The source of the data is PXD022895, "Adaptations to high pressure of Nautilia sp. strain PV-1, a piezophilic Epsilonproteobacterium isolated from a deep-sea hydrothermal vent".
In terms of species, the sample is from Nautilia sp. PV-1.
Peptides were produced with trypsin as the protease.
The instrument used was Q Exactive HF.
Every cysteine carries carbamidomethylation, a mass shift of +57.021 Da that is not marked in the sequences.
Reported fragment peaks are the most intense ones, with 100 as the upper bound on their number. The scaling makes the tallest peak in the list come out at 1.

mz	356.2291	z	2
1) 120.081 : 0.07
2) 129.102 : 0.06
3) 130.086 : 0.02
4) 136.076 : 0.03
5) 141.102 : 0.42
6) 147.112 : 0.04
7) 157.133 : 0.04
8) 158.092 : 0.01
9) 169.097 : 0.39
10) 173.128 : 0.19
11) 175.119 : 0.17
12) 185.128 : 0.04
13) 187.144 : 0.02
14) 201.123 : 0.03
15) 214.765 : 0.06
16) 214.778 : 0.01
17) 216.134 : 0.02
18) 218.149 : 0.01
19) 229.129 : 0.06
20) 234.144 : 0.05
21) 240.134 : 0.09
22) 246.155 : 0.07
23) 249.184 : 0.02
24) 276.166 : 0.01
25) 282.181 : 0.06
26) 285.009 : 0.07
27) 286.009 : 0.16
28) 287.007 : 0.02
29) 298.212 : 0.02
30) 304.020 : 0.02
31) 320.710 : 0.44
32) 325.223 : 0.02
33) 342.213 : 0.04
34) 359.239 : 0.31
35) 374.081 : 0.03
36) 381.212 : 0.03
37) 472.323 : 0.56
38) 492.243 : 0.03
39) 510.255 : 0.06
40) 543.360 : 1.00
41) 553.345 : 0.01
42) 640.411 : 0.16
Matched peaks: a2 = 141.10, internal AI-CO = 157.13, y1-NH3 = 158.09, b2 = 169.10, y1 = 175.12, internal AI = 185.13, y2-NH3 = 229.13, b3 = 240.13, y2 = 246.16, internal PAI = 282.18, internal AII = 298.21, y6++ = 320.71, y3-NH3 = 342.21, y3 = 359.24, y4 = 472.32, y5 = 543.36, y6 = 640.41
Ranking:
#1 APAIIAR: 99%
Modified residues: none | Molecular formula: C32H58N10O8 | Calculated monoisotopic mass: 710.4439 Da | Mass error: -0.4 ppm | Share of listed intensity explained: 78% | Residues whose order the peaks leave open: none